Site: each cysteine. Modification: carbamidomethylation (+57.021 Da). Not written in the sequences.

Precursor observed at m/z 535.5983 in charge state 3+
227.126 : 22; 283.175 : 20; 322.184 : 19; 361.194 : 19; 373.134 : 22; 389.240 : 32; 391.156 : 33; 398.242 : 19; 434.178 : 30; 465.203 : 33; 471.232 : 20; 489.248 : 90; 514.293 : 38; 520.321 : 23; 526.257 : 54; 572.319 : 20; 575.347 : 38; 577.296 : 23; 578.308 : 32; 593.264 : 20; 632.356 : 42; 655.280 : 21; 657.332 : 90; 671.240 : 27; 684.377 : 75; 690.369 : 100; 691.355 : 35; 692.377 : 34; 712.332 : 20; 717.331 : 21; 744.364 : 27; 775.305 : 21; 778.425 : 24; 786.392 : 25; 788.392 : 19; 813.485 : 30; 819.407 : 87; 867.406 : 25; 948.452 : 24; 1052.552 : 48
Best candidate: KCSLPAEEDSVLEK
Conf.: 90%
Modified residues: only the fixed ones
Elemental formula: C67H113N17O26S
Calculated monoisotopic mass: 1603.7763 Da
Share of listed intensity explained: 36%
Bond coverage: 6 of 13
Taxon: Homo sapiens
Measured neutral mass: 1603.773 Da
Residues whose order the peaks leave open: K1-L4, P5-A6, S10-V11, L12-K14
Assignments:
* 389.240 = y3
* 471.232 = b4-H2O
* 489.248 = b4
* 575.347 = y5
* 657.332 = b6
* 690.369 = y6
* 786.392 = b7
* 819.407 = y7
* 948.452 = y8

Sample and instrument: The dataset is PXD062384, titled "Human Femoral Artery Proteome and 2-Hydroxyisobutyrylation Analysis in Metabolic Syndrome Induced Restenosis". The material is from Homo sapiens. The proteins underwent trypsin digestion. Measurements were performed with timsTOF Pro as the instrument. Fragment m/z values are singly charged equivalents where a charge could be assigned, and as recorded otherwise.